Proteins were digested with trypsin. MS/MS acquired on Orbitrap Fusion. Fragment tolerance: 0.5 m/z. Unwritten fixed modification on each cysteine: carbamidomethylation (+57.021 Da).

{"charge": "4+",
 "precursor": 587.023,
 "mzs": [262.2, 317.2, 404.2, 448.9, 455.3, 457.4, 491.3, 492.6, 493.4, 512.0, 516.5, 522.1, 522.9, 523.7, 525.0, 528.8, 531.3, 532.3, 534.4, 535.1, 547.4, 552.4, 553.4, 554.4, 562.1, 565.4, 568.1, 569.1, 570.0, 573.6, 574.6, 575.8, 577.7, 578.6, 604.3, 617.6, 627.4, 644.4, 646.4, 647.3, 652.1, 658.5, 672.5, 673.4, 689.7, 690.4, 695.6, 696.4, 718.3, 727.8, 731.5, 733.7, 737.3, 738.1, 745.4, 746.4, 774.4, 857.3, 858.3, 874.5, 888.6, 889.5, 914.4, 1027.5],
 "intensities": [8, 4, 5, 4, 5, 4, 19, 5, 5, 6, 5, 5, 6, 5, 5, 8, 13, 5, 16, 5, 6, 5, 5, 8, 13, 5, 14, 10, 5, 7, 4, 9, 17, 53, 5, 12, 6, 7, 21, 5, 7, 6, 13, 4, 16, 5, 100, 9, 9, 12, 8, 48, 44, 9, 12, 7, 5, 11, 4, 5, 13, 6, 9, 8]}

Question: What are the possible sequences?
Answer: FNFSHGSHEYHQETLENLR
Conf.: 0.99
Other possibilities: none

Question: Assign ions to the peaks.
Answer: 262.2 = b2 | 491.3 = b12+++ | 531.3 = y4 | 532.3 = y4 iso1 | 534.4 = b13+++ | 568.1 = b14+++ | 617.6 = y15+++ | 627.4 = y5-NH3 | 644.4 = y5 | 646.4 = y16+++ | 652.1 = y10++ | 672.5 = b11++ | 690.4 = b6 | 695.6 = y17+++ | 733.7 = y18+++ | 745.4 = y6 | 746.4 = y6 iso1 | 857.3 = y14++ or y7-NH3 | 874.5 = y7 | 914.4 = b8

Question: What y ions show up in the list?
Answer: y4, y5, y6, y7, y10, y15, y16, y17 and y18.